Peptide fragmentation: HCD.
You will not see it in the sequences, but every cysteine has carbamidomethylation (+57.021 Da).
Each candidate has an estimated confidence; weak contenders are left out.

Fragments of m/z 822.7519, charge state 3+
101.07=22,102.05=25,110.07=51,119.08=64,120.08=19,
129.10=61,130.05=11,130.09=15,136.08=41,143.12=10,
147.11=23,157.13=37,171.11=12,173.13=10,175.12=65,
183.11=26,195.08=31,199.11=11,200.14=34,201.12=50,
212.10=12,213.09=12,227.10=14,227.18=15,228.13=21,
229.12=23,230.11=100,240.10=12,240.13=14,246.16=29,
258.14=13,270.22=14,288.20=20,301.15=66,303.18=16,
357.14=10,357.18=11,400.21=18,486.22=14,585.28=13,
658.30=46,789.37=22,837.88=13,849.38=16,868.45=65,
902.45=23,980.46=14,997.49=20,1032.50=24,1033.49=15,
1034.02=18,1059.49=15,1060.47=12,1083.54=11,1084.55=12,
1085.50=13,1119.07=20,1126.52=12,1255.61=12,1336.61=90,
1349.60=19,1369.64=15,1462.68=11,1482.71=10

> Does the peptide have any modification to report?
No.

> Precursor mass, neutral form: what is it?
Evaluating 3 × (m/z − 1.00728) gives 2465.234 Da.

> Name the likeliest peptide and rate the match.
TQAVVEEQVLDKEEPLPEEQR
Estimated confidence: 99%

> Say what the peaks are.
| m/z | ion |
|---|---|
| 175.12 | y1 |
| 303.18 | y2 |
| 658.30 | y5 |
| 868.45 | y7 |
| 997.49 | y8 |
| 1126.52 | y9 |
| 1369.64 | y11 |
| 1034.02 | y17^2 |
| 1083.54 | y18^2 |
| 1119.07 | y19^2 |
| 230.11 | b2 |
| 301.15 | b3 |
| 400.21 | b4 |
| 980.46 | y8-NH3 |
| 212.10 | b2-H2O |
| 213.09 | b2-NH3 |
| 357.18 | internal EQV |
| 486.22 | internal VEEQ |
| 101.07 | immonium Q |
| 102.05 | immonium E |

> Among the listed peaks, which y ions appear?
y1, y2, y5, y7, y8, y9, y11, y17, y18 and y19.

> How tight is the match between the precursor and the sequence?
That is an error of +2.2 ppm, since the calculated m/z is 822.7501.

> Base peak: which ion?
m/z 230.11 represents b2, namely the first 2 residues (TQ), charge 1+.

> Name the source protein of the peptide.
Band 4.1-like protein 2 (EPB41L2, O43491), residues 103 to 123.